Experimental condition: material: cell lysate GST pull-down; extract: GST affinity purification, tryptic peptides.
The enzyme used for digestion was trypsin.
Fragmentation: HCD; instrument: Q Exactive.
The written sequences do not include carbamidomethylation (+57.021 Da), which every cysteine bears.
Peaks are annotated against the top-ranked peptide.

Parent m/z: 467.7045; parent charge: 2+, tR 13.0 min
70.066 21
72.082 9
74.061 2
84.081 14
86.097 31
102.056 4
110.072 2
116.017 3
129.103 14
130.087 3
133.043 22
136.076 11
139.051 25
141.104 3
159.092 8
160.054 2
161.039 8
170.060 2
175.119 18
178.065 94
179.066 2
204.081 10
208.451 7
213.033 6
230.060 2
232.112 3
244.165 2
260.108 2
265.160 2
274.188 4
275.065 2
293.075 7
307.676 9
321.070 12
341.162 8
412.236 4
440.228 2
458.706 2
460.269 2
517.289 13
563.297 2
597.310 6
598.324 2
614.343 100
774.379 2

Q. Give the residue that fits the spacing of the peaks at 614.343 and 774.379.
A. Gap of 160.036 observed, consistent with residue mass 160.031 for cysteine (C) with carbamidomethylation.

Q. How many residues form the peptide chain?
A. 7 amino acid residues.

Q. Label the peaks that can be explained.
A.
175.119 y1
274.188 y2
460.269 y3
517.289 y4
614.343 y5
307.676 y5^2
774.379 y6
321.070 b2
597.310 y5-NH3
133.043 a1
293.075 a2
458.706 precursor-H2O^2
341.162 int(PGW)
440.228 int(PGWV)
70.066 imm(P)
72.082 imm(V)
159.092 imm(W)

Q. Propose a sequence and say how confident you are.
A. CCPGWVR 0.99